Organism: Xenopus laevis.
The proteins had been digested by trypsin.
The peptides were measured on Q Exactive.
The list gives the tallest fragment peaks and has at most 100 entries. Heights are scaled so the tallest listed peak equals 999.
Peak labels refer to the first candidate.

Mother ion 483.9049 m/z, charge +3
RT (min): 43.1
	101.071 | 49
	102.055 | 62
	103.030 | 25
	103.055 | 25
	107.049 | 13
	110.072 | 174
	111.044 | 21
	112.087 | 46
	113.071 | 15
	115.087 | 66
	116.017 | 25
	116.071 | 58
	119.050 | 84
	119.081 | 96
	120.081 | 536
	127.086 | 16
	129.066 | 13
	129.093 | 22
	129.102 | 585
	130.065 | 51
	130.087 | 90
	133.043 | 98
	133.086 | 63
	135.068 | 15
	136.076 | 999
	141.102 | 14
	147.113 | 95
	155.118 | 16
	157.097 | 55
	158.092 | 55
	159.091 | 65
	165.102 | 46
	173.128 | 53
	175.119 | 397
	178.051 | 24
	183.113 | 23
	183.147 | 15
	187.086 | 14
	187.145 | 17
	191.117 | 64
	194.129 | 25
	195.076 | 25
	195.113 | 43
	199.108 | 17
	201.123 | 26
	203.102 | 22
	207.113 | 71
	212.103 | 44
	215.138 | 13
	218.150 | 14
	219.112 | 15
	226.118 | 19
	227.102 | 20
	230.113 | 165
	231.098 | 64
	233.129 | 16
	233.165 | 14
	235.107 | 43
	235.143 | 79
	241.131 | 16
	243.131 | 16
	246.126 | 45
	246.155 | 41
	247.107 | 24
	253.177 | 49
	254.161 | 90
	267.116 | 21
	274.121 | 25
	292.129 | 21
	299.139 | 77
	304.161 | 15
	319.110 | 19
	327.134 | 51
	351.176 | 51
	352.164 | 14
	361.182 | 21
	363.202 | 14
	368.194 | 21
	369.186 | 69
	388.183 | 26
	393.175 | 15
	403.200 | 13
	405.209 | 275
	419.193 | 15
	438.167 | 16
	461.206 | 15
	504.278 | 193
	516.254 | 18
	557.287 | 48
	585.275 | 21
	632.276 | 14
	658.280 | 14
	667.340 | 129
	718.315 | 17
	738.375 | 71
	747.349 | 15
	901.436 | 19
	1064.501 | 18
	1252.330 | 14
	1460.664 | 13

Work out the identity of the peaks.
101.071 -> immonium Q | 102.055 -> immonium E | 112.087 -> immonium R-NH3 | 129.102 -> a2 | 136.076 -> immonium Y | 157.097 -> b2 | 158.092 -> y1-NH3 | 173.128 -> internal VT-CO | 175.119 -> y1 | 183.113 -> internal VT-H2O | 201.123 -> internal VT | 203.102 -> internal TE-CO | 207.113 -> internal YA-CO | 212.103 -> internal TQ-H2O | 230.113 -> internal TQ | 231.098 -> internal TE | 235.107 -> internal YA | 292.129 -> internal QY | 299.139 -> internal YY-CO | 304.161 -> y2 | 327.134 -> internal YY | 361.182 -> y6-NH3 2+ | 368.194 -> b4-H2O | 388.183 -> y3-NH3 | 393.175 -> internal TQY | 405.209 -> y3 | 504.278 -> y4 | 667.340 -> y5 | 738.375 -> y6 | 901.436 -> y7 | 1064.501 -> y8

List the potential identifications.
{"GVTQYYAYVTER": "almost certain, 99%"}

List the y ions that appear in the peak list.
y1, y2, y3, y4, y5, y6, y7 and y8.

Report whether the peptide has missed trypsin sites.
No.

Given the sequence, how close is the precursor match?
A theoretical m/z of 483.9051 puts the error at -0.5 ppm.